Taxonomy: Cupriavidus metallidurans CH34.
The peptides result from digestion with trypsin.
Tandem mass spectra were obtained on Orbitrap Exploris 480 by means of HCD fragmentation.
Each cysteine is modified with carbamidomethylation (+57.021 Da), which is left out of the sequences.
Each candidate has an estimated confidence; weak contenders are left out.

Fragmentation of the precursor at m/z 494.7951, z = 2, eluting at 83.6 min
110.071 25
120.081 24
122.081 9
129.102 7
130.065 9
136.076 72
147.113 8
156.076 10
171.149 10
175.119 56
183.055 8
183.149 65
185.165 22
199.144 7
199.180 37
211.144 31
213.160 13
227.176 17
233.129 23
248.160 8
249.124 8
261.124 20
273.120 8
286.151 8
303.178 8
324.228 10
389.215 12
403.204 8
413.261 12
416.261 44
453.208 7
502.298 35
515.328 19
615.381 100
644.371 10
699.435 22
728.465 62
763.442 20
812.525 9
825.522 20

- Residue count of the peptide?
  Peptide length = 8 residues.

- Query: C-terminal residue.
  It is arginine (R).

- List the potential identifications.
    YPILLVDR [99%]

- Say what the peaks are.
  136.076 (immonium Y); 175.119 (y1); 183.149 (internal-PI-CO); 185.165 (internal-LV-CO); 199.180 (internal-IL-CO); 211.144 (internal-PI); 213.160 (internal-LV); 227.176 (internal-IL); 233.129 (a2); 261.124 (b2); 273.120 (y2-NH3); 324.228 (internal-PIL); 389.215 (y3); 413.261 (y7 2+); 502.298 (y4); 615.381 (y5); 699.435 (b6); 728.465 (y6); 825.522 (y7)

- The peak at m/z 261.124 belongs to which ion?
  Peak at m/z 261.124, assigned b2: the first 2 residues (YP), charge 1+.